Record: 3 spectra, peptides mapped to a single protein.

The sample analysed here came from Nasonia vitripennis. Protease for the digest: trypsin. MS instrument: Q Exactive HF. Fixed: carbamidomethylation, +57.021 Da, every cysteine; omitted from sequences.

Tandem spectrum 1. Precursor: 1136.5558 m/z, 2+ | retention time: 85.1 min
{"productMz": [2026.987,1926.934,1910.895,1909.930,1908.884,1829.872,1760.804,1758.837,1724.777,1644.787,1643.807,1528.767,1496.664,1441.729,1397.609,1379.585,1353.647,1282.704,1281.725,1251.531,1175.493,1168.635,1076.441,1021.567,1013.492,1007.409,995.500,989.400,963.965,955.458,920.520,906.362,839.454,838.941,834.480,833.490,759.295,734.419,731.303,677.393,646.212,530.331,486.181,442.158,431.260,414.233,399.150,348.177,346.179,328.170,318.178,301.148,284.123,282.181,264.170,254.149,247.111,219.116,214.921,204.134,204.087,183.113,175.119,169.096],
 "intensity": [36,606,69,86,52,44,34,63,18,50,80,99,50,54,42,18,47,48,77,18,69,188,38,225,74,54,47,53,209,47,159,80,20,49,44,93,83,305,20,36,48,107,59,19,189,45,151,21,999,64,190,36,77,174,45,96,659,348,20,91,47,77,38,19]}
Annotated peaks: 169.10 (int(PA)) | 183.11 (b2-CH4SO) | 204.13 (y2) | 219.12 (a2) | 247.11 (b2) | 282.18 (b3-CH4SO) | 284.12 (int(PAD)) | 301.15 (y3-NH3) | 318.18 (y3) | 328.17 (b3-H2O) | 346.18 (b3) | 399.15 (int(PADD)) | 414.23 (y4-NH3) | 431.26 (y4) | 486.18 (int(PADDS)) | 530.33 (y5) | 646.21 (int(PADDSC)) | 677.39 (y6) | 734.42 (y7) | 833.49 (y8) | 920.52 (y9) | 955.46 (y18-NH3++) | 963.97 (y18++) | 1013.49 (y19++) | 1021.57 (y10) | 1168.64 (y11) | 1251.53 (b11) | 1281.73 (y12) | 1528.77 (y14) | 1643.81 (y15) | 1724.78 (b16-H2O) | 1758.84 (y16) | 1829.87 (y17) | 1926.93 (y18)
Likeliest peptide: M[+15.9949]VVPADDSCLFTSVGFVLNGK
Confidence: confident
Other possibilities: none

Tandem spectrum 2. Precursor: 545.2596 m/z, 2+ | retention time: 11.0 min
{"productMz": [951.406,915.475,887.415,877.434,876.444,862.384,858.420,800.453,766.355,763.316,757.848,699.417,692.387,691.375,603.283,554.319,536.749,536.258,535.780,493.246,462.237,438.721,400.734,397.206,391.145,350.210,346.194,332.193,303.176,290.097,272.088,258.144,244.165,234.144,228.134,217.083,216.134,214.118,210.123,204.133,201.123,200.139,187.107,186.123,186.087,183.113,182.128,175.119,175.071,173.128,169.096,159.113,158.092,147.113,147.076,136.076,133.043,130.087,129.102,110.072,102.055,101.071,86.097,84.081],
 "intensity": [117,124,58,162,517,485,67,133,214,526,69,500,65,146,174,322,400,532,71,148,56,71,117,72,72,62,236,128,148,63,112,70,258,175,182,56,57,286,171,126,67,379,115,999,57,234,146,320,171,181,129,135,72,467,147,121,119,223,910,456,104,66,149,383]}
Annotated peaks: 101.07 (a1) | 102.06 (imm(E)) | 133.04 (imm(C(cam))) | 158.09 (y1-NH3) | 175.12 (y1) | 200.14 (a2) | 210.12 (b2-H2O) | 228.13 (b2) | 303.18 (y2) | 536.26 (precursor-H2O++) | 536.75 (precursor-NH3++) | 603.28 (y5) | 763.32 (y6) | 862.38 (y7)
Likeliest peptide: QVVCNGEQR
Confidence: confident
Other possibilities: none

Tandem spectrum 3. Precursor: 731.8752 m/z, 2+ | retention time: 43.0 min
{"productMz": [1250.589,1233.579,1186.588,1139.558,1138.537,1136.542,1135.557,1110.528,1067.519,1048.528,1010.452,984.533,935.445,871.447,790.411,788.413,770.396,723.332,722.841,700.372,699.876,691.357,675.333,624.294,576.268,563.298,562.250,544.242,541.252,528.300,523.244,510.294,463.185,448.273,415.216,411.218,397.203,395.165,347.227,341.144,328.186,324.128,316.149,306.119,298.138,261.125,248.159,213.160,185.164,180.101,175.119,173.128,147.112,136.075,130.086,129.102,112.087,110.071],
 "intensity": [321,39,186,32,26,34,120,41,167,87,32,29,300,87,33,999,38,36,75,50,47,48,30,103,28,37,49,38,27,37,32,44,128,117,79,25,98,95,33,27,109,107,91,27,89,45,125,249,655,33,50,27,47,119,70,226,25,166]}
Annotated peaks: 129.10 (y1-H2O) | 130.09 (y1-NH3) | 147.11 (y1) | 185.16 (a2) | 213.16 (b2) | 248.16 (y2) | 261.13 (int(LM[+15.9949])) | 298.14 (int(DSL-H2O)) | 316.15 (int(DSL)) | 328.19 (b3) | 341.14 (int(PQD)) | 347.23 (y3) | 397.20 (b4-H2O) | 415.22 (b4) | 448.27 (y4) | 463.19 (int(DSLM[+15.9949])) | 510.29 (b5-H2O) | 528.30 (b5) | 563.30 (y5) | 675.33 (b6) | 691.36 (y6) | 699.88 (precursor-CH4SO++) | 700.37 (precursor-CH4SO++ M+1) | 770.40 (y7-H2O) | 788.41 (y7) | 871.45 (y8-CH4SO) | 935.45 (y8) | 984.53 (y9-CH4SO) | 1048.53 (y9) | 1135.56 (y10) | 1186.59 (y11-CH4SO) | 1250.59 (y11)
Likeliest peptide: IVDSLM[+15.9949]PQDTVTK
Confidence: confident
Other possibilities: none

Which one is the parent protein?
Ubiquitin thioesterase OTU (100122756, A0A7M7TES3).

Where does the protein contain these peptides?
IVDSLMPQDTVTK (16-28), QVVCNGEQR (81-89), MVVPADDSCLFTSVGFVLNGK (114-134).

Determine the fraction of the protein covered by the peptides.
The peptides cover 43 of the 310 residues, i.e. 14%.